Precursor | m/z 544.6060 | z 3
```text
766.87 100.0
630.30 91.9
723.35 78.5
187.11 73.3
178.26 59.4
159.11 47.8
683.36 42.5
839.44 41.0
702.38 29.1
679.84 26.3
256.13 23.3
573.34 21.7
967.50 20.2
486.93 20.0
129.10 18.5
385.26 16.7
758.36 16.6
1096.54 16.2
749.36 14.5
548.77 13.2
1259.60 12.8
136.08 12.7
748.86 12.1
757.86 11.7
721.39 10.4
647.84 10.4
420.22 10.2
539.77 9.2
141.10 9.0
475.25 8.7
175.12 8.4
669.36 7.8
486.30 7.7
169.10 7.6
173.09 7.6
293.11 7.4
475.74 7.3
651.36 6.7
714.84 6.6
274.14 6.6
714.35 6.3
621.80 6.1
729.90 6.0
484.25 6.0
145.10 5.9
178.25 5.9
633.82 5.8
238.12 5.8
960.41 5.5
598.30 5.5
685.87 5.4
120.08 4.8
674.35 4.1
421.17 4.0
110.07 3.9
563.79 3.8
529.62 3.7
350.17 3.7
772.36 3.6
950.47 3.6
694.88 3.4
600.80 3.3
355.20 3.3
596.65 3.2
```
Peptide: VSSVYEQHESTPLR
Chance of being right: 99%
Modified residues: none | Monoisotopic mass: 1630.7951 Da | Precursor mass error: +0.7 ppm | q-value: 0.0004 | Source protein: Fibronectin (FN1, P02751) | Location: 1429-1442 | Organism: Homo sapiens | Residues the ladder does not order: P12-L13
Annotation:
y1 175.12
y3 385.26
y4 486.30
y5 573.34
y6 702.38
y7 839.44
y7^2 420.22
y8 967.50
y8^2 484.25
y9 1096.54
y9^2 548.77
y10 1259.60
y10^2 630.30
y11^2 679.84
y12^2 723.35
y13^2 766.87
b2 187.11
b3 274.14
y8-NH3 950.47
y8-H2O^2 475.25
y8-NH3^2 475.74
y9-H2O^2 539.77
y10-NH3^2 621.80
y12-H2O^2 714.35
y12-NH3^2 714.84
y13-H2O^2 757.86
b2-H2O 169.10
b3-H2O 256.13
b4-H2O 355.20
a2 159.11
YE internal 293.11
SVY internal 350.17
YEQ internal 421.17
imm H 110.07
imm Y 136.08
y13-H2O^2 iso1 758.36

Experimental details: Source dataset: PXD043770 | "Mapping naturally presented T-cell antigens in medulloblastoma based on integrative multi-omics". The sample was prepared from Homo sapiens. The sample: material: brain tumor tissue; clinical group: medulloblastoma; extract: HLA class II immunoprecipitation (Tü39 and L243). The peptides under study were measured in the absence of a protease digestion step. Mass spectrometer: Orbitrap Fusion Lumos. Fragmentation method: HCD.